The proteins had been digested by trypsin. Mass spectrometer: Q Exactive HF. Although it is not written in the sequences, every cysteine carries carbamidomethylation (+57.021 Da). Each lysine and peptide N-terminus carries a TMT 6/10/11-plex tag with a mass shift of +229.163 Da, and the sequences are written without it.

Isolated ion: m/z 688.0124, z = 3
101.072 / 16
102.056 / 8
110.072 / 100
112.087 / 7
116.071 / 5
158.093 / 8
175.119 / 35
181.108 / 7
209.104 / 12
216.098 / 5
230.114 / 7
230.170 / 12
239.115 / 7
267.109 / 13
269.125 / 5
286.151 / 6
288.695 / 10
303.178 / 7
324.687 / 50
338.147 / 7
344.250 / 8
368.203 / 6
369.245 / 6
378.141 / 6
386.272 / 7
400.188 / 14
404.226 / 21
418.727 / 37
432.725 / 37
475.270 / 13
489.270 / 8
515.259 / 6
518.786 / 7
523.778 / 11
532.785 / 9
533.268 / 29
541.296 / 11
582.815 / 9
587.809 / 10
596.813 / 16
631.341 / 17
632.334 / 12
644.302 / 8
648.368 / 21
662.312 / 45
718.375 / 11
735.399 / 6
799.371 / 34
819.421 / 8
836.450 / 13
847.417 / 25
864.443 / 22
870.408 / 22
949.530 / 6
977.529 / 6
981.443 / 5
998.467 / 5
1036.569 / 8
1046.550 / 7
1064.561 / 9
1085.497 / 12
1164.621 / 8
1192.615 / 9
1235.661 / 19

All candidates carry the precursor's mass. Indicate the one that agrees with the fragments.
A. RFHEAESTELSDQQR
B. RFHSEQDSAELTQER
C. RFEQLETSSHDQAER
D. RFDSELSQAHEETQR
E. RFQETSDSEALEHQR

The answer is D, RFDSELSQAHEETQR.

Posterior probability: 0.99
Fragment ions: 101.072 -> immonium Q; 102.056 -> immonium E; 110.072 -> immonium H; 112.087 -> immonium R-NH3; 158.093 -> y1-NH3; 175.119 -> y1; 181.108 -> int. AH-CO; 209.104 -> int. AH; 216.098 -> int. SQ; 230.114 -> int. TQ; 230.170 -> tag ion; 239.115 -> int. HE-CO; 267.109 -> int. HE; 286.151 -> y2-NH3; 303.178 -> y2; 324.687 -> b3^2+; 338.147 -> int. AHE; 368.203 -> b4^2+; 386.272 -> b1; 400.188 -> y6^2+; 404.226 -> y3; 432.725 -> b5^2+; 489.270 -> b6^2+; 515.259 -> y4-H2O; 523.778 -> b7-H2O^2+; 532.785 -> b7^2+; 533.268 -> y4; 587.809 -> b8-H2O^2+; 596.813 -> b8^2+; 631.341 -> b3-NH3; 632.334 -> b9^2+; 644.302 -> y5-H2O; 648.368 -> b3; 662.312 -> y5; 718.375 -> b4-NH3; 735.399 -> b4; 799.371 -> y6; 836.450 -> a5; 847.417 -> b5-NH3; 864.443 -> b5; 870.408 -> y7; 949.530 -> a6; 977.529 -> b6; 981.443 -> y8-NH3; 998.467 -> y8; 1036.569 -> a7; 1046.550 -> b7-H2O; 1064.561 -> b7; 1085.497 -> y9; 1164.621 -> a8; 1192.615 -> b8